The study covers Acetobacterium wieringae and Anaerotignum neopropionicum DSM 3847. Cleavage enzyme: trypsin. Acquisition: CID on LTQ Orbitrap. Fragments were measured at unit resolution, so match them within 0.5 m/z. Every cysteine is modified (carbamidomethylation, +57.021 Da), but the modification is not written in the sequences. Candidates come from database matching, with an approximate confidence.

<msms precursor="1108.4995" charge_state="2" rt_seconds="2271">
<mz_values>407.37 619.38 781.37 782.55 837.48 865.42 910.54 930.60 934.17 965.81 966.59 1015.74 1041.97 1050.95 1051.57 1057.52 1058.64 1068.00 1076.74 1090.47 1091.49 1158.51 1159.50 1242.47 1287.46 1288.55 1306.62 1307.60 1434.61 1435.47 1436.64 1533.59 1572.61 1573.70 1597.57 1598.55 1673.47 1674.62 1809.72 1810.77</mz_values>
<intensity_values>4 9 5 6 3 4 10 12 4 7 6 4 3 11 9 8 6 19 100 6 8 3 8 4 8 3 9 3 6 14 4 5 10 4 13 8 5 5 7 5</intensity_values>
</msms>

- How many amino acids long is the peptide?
  19 amino acid residues.

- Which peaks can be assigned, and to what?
  407.37 = y3, 619.38 = y5, 782.55 = y6, 1159.50 = y9, 1306.62 = y10, 1435.47 = y11, 1572.61 = y12, 837.48 = y13 2+, 930.60 = y15 2+, 965.81 = y16 2+, 1015.74 = y17 2+, 1050.95 = y18 2+, 781.37 = b8, 910.54 = b9, 1057.52 = b10, 1158.51 = b11, 1287.46 = b12, 1434.61 = b13, 1597.57 = b14, 1809.72 = b16, 1041.97 = y18-H2O 2+, 1307.60 = y10 isotope, 1436.64 = y11 isotope, 1573.70 = y12 isotope, 1598.55 = b14 isotope, 1810.77 = b16 isotope

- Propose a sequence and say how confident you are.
  DAVAGETHEFTEM[Oxidation]YPDFLK (99%)

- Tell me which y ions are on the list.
  y3, y5, y6, y9, y10, y11, y12, y13, y15, y16, y17 and y18.